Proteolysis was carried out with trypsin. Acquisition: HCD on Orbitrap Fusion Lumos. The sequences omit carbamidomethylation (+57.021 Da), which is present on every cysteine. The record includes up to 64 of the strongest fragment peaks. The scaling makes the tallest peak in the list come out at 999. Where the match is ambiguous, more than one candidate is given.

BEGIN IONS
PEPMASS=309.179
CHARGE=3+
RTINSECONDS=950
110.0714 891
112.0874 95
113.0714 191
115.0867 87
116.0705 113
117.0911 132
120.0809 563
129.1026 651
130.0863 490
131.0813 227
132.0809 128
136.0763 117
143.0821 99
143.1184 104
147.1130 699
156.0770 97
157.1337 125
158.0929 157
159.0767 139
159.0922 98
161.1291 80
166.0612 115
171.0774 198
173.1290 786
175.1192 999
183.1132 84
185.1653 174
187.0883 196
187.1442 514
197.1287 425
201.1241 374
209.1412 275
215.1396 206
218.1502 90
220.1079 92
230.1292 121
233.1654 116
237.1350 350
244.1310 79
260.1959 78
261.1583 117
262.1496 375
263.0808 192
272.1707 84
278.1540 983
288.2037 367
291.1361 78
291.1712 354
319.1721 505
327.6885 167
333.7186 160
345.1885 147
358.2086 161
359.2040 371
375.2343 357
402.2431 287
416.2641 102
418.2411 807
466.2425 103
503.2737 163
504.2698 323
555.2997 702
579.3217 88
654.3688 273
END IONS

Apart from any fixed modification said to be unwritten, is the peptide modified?
None to report.

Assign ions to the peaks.
175.1192  y(1) +R
262.1496  y(2) +S
319.1721  y(3) +G
418.2411  y(4) +V
555.2997  y(5) +H
278.1540  y(5)^2
654.3688  y(6) +V
327.6885  y(6)^2
159.0767  b(2) +AS
158.0929  y(1)-NH3
131.0813  a(2)
244.1310  int(VGS)
110.0714  immonium H
112.0874  immonium R-NH3

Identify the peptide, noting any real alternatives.
ASLVHVGSR 99%

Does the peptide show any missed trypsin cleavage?
Zero.

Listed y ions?
y1, y2, y3, y4, y5 and y6.